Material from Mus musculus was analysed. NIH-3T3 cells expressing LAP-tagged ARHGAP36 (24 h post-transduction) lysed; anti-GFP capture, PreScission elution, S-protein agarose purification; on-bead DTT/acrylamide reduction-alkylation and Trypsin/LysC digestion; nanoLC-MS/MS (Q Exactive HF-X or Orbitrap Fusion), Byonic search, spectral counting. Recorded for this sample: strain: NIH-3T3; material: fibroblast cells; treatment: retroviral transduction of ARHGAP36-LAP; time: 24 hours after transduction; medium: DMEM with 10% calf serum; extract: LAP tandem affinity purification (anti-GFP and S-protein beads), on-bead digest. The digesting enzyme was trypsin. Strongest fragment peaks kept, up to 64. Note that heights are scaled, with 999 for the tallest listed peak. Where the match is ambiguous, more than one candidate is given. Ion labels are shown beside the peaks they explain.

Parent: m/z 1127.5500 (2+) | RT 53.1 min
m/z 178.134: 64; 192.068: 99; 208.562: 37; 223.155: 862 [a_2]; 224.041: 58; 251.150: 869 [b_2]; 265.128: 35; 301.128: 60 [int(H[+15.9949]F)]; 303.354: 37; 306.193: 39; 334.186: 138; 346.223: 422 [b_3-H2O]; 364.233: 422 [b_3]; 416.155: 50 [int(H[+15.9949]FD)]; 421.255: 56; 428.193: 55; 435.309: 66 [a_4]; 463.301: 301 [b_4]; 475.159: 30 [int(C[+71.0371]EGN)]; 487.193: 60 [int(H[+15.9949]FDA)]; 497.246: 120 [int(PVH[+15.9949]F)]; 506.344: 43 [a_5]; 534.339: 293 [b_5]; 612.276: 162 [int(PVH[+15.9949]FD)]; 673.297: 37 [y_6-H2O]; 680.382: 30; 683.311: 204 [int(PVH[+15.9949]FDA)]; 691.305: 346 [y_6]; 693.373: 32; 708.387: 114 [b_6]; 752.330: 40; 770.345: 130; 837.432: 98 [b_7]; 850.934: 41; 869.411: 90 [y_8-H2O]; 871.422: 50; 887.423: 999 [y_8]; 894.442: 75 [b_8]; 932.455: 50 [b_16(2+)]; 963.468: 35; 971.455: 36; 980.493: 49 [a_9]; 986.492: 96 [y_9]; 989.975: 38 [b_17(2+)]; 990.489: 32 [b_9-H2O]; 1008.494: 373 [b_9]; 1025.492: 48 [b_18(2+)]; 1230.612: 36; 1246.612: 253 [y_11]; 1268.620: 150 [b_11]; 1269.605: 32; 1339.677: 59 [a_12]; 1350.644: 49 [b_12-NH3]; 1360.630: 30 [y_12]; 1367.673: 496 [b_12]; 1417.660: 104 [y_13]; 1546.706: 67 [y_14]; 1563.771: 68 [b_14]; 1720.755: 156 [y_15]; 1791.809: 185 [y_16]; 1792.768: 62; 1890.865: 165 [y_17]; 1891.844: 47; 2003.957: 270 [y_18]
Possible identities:
  HIIVAC[+71.0371]EGNPYVPVH[+15.9949]FDASV, possible, 55%